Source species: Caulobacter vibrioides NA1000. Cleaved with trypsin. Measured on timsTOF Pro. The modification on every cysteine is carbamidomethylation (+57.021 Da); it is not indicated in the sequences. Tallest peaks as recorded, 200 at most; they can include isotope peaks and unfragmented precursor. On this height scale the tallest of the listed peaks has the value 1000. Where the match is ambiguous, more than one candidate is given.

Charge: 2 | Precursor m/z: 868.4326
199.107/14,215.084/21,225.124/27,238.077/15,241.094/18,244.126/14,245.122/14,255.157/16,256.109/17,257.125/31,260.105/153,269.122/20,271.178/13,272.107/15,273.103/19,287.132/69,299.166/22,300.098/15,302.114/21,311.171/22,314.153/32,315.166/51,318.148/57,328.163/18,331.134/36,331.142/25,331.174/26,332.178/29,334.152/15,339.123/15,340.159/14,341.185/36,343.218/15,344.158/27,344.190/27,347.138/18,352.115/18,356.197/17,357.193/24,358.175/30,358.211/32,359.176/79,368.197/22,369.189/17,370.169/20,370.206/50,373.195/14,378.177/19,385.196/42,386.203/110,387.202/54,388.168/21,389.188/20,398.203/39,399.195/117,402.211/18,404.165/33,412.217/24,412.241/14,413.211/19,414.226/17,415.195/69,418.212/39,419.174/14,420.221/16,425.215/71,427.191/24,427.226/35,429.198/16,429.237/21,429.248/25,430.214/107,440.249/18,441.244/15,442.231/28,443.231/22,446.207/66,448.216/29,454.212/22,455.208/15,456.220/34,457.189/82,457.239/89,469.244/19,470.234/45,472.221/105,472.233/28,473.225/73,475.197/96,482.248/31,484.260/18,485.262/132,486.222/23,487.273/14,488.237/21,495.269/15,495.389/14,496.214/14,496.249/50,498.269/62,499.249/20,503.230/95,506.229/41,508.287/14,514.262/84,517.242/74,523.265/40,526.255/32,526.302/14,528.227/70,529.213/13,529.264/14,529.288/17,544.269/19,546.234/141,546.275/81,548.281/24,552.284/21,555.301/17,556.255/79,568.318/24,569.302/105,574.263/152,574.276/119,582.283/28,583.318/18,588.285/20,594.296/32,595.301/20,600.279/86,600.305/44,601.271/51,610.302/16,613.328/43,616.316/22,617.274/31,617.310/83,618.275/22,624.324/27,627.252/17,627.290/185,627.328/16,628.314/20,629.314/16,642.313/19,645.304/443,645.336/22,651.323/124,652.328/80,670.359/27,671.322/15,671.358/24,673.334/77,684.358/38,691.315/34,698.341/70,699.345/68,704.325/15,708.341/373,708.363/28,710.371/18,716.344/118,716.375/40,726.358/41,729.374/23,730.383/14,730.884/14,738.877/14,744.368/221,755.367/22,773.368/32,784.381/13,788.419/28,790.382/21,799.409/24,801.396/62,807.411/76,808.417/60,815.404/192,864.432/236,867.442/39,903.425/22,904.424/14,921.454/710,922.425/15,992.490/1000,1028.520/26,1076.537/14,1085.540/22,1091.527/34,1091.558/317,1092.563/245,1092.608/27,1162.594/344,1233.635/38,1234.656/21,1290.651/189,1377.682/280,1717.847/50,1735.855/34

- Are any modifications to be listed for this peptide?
  Nope.

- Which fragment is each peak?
  523.265 -> y4 | 594.296 -> y5 | 651.323 -> y6 | 708.341 -> y7 | 807.411 -> y8 | 864.432 -> y9 | 921.454 -> y10 | 992.490 -> y11 | 1091.558 -> y12 | 546.275 -> y12²⁺ | 1162.594 -> y13 | 1233.635 -> y14 | 617.310 -> y14²⁺ | 1290.651 -> y15 | 1377.682 -> y16 | 738.877 -> y17²⁺ | 260.105 -> b3 | 359.176 -> b4 | 446.207 -> b5 | 503.230 -> b6 | 574.263 -> b7 | 645.304 -> b8 | 744.368 -> b9 | 815.404 -> b10 | 1028.520 -> b13 | 1085.540 -> b14 | 506.229 -> y4-NH3 | 691.315 -> y7-NH3 | 790.382 -> y8-NH3 | 488.237 -> y11-NH3²⁺ | 556.255 -> b7-H2O | 627.290 -> b8-H2O | 726.358 -> b9-H2O | 418.212 -> a5 | 716.375 -> a9 | 1735.855 -> parent | 287.132 -> int SGAA | 315.166 -> int VSGA | 318.148 -> int MVS | 595.301 -> y5 isotope | 652.328 -> y6 isotope | 808.417 -> y8 isotope | 1092.563 -> y12 isotope

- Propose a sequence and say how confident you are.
  GAMVSGAAVAGGVGGANYAR (confidence 99%)

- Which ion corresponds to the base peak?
  The ion y11 gives the peak at m/z 992.490; it corresponds to the last 11 residues (AGGVGGANYAR), charge 1+.

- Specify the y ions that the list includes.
  y4, y5, y6, y7, y8, y9, y10, y11, y12, y13, y14, y15, y16 and y17.